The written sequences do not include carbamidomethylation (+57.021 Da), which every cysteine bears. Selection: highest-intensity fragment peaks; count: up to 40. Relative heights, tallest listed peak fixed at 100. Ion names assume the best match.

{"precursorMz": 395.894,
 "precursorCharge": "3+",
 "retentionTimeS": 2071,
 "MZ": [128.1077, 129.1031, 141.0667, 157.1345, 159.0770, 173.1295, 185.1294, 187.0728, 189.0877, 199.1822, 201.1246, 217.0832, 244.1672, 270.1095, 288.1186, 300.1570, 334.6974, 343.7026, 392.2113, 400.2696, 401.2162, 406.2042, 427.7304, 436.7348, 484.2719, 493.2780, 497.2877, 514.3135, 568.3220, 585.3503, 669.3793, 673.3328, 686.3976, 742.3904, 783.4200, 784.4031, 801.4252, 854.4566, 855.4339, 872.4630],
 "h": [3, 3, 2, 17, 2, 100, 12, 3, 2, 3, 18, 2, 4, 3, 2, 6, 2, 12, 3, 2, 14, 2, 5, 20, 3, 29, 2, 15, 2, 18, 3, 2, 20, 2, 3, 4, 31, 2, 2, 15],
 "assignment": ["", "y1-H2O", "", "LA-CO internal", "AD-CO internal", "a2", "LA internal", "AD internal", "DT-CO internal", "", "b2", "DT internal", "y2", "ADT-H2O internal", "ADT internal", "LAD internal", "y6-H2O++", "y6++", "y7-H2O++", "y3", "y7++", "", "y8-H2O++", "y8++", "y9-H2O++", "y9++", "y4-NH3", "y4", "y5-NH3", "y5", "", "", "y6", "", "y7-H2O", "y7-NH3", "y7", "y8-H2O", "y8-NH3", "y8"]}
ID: SLLADTANRPK
Match probability: 99%
Modifications: none
Elemental formula: C50H88N16O17
Monoisotopic mass: 1184.6513 Da
Matched intensity: 96%
Bonds covered: 8 of 10
Neutral mass: 1184.660 Da
Residues the ladder does not order: S1-L2, P10-K11

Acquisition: Species of origin: Homo sapiens. Fragment ions were generated by HCD.